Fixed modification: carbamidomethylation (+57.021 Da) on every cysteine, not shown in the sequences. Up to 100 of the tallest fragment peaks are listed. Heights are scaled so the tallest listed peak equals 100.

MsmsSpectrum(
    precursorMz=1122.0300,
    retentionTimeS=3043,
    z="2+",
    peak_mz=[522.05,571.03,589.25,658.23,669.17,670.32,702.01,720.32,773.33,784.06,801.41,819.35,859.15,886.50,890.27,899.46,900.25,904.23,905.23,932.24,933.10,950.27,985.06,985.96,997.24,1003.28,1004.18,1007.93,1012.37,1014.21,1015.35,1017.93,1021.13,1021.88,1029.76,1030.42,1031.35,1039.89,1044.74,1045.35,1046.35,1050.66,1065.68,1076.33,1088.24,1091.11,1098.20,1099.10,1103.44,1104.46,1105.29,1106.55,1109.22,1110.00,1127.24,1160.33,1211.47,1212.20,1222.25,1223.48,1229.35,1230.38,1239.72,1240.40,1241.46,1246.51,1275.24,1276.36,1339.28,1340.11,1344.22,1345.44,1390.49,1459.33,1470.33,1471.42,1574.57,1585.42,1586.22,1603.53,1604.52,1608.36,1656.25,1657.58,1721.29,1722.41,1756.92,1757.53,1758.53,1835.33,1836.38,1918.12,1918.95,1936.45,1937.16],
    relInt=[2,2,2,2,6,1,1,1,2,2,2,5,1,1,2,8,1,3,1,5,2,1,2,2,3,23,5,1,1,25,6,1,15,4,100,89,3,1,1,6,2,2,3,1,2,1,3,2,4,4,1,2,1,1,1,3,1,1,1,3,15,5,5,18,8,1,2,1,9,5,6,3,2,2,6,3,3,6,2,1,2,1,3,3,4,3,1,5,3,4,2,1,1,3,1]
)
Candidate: IAPGFTADMVLLDDDFNTCK - confident, 99%
Mods: only the fixed ones; Elemental formula: C98H151N23O33S2; Backbone bonds with an ion: 11 of 19; Protein match: N-acetylglucosamine-6-phosphate deacetylase (Amuc_0948, B2UQP5); Protein positions: 352-371; Taxon: Akkermansia muciniphila; Precursor neutral mass: 2242.045 Da; Order not shown by the fragments: I1-A2, P3-F5, T6-A7, N17-K20
Peak annotations:
m/z 522.05: y4
m/z 669.17: y5
m/z 670.32: y5 iso1
m/z 773.33: b8
m/z 784.06: y6
m/z 899.46: y7
m/z 904.23: b9
m/z 905.23: b9 iso1
m/z 997.24: y8-NH3
m/z 1003.28: b10
m/z 1004.18: b10 iso1
m/z 1014.21: y8
m/z 1015.35: y8 iso1
m/z 1021.13: y18-H2O 2+ or y18-NH3 2+
m/z 1029.76: y18 2+
m/z 1229.35: b12
m/z 1230.38: b12 iso1
m/z 1240.40: y10
m/z 1241.46: y10 iso1
m/z 1339.28: y11
m/z 1340.11: y11 iso1
m/z 1459.33: b14
m/z 1470.33: y12
m/z 1471.42: y12 iso1
m/z 1574.57: b15
m/z 1585.42: y13
m/z 1757.53: y15
m/z 1758.53: y15 iso1

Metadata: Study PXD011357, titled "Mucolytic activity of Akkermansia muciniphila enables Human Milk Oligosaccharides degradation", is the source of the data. Sample source (organism): Akkermansia muciniphila ATCC BAA-835. Recorded for this sample: strain: Muc T (ATCC BAA-835); material: cells; genotype: wild type; medium: basal medium with 0.5% purified mucin; time: 15 h. Cleavage enzyme: trypsin. Which instrument and fragmentation? LTQ Orbitrap and CID. Fragment tolerance: 0.5 m/z.